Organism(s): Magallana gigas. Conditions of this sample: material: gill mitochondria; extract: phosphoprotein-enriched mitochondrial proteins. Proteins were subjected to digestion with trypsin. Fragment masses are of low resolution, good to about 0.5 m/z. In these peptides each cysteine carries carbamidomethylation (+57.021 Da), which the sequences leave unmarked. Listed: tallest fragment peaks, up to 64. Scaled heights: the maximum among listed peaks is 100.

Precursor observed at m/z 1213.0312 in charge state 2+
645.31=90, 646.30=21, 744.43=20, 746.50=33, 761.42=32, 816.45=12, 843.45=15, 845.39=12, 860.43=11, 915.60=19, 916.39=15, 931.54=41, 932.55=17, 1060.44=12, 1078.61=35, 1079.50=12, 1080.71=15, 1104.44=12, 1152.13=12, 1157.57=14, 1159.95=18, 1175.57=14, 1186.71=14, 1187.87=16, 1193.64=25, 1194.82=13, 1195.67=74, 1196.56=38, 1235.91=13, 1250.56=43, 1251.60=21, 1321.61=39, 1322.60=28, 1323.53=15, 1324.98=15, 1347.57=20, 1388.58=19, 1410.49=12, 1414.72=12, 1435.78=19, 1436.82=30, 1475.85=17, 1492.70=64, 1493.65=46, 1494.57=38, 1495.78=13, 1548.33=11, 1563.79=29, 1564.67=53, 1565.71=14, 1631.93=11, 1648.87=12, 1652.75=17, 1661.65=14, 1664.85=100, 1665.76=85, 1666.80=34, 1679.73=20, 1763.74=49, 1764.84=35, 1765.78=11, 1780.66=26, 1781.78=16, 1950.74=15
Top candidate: CCGVNAVTAGNAGDFANTPNWTK [99%]
Modifications: only the fixed ones; Molecular formula: C101H153N31O35S2; Calculated monoisotopic mass: 2424.0587 Da; Explained intensity: 65%; Bonds covered: 13 of 22; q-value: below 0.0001
Annotated peaks:
645.31=90 y5, 646.30=21 y5+i, 744.43=20 b7-NH3, 746.50=33 y6, 761.42=32 b7, 816.45=12 none, 843.45=15 y7-NH3, 845.39=12 b8-NH3, 860.43=11 y7, 915.60=19 b9-H2O, 916.39=15 none, 931.54=41 y8, 932.55=17 y8+i, 1060.44=12 none, 1078.61=35 y9, 1079.50=12 y9+i, 1080.71=15 none, 1104.44=12 b11, 1152.13=12 none, 1157.57=14 b12-H2O, 1159.95=18 none, 1175.57=14 b12, 1186.71=14 none, 1187.87=16 none, 1193.64=25 y10, 1194.82=13 y10+i, 1195.67=74 none, 1196.56=38 none, 1235.91=13 none, 1250.56=43 y11, 1251.60=21 y11+i, 1321.61=39 y12, 1322.60=28 y12+i, 1323.53=15 none, 1324.98=15 none, 1347.57=20 b14, 1388.58=19 none, 1410.49=12 none, 1414.72=12 none, 1435.78=19 y13, 1436.82=30 none, 1475.85=17 none, 1492.70=64 y14, 1493.65=46 y14+i, 1494.57=38 none, 1495.78=13 none, 1548.33=11 none, 1563.79=29 y15, 1564.67=53 none, 1565.71=14 none, 1631.93=11 none, 1648.87=12 none, 1652.75=17 none, 1661.65=14 b17-H2O, 1664.85=100 y16, 1665.76=85 y16+i, 1666.80=34 none, 1679.73=20 b17, 1763.74=49 y17, 1764.84=35 y17+i, 1765.78=11 none, 1780.66=26 b18, 1781.78=16 b18+i, 1950.74=15 none